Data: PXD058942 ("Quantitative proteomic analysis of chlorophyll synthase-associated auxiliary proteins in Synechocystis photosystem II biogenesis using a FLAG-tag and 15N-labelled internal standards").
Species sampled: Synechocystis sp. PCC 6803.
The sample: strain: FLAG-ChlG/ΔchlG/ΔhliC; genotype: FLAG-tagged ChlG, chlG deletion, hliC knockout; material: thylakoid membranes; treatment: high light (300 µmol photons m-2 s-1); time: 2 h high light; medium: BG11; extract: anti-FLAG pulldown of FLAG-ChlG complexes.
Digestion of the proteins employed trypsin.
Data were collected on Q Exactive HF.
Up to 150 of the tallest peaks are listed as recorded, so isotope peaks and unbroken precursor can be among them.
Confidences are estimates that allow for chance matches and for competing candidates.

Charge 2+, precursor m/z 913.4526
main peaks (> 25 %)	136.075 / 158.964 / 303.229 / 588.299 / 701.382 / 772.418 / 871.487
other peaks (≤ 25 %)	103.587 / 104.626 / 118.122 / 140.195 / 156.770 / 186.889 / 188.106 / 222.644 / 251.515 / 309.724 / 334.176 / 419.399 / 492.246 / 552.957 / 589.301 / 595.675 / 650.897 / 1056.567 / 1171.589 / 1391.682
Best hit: GLYTGYDNAVALPSAADK
Assignment confidence: confident
Alternatives: none in contention
Mods: none | Calculated mass: 1824.8894 Da | Precursor error: +0.7 ppm | Intensity explained: 66% | Backbone bonds with an ion: 9 of 17 | Protein match: Photosystem II extrinsic protein O (psbO, P10549) | Protein positions: 192-209 | Organism: Synechocystis sp. | Measured neutral mass: 1824.891 Da | Order taken from the database: G1-Y3, N8-A9, P13-K18
Peak labels: y6 588.299 | y7 701.382 | y8 772.418 | y9 871.487 | y11 1056.567 | y12 1171.589 | y14 1391.682 | b3 334.176 | b5 492.246 | imm Y 136.075 | y6 isotope 589.301